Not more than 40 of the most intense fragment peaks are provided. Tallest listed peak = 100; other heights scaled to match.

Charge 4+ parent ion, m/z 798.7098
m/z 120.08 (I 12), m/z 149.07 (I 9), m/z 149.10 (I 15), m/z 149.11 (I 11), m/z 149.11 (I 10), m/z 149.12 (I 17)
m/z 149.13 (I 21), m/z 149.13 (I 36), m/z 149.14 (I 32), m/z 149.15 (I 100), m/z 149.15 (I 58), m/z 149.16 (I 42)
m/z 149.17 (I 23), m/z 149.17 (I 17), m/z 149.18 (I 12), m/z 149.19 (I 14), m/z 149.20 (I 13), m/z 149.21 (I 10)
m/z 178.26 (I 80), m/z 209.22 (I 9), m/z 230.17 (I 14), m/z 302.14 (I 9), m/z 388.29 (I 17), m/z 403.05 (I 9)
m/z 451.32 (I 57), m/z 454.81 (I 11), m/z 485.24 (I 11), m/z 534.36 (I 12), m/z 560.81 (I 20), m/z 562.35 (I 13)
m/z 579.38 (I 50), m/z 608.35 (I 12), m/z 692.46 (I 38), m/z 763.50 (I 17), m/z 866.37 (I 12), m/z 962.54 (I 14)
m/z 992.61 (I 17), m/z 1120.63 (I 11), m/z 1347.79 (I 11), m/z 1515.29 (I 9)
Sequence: TK(+304.21)EEVAGTLEAVQAIQNITQALQK(+304.21) (confidence 90%)
Formula: C127[13C]14H241N33[15N]4O45
Theoretical neutral mass: 3190.8058 Da
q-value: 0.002
Residues the ladder does not order: T1-K2, E3-A6, G7-T8, L9-I15, Q16-I18, T19-Q20
Assignments: {"y1": 451.32, "b2": 534.36, "b8²⁺": 560.81, "y2-NH3": 562.35, "y2": 579.38, "b9-H2O²⁺": 608.35, "y3": 692.46, "y4": 763.50, "b6": 962.54, "y6": 992.61, "y9": 1347.79}

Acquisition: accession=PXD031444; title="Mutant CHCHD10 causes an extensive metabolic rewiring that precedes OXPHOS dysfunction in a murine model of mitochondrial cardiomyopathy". Organism(s): Mus musculus. Sample conditions: material: heart. Digested with trypsin. Peptides were fragmented with HCD and the spectra were recorded on Orbitrap Fusion Lumos.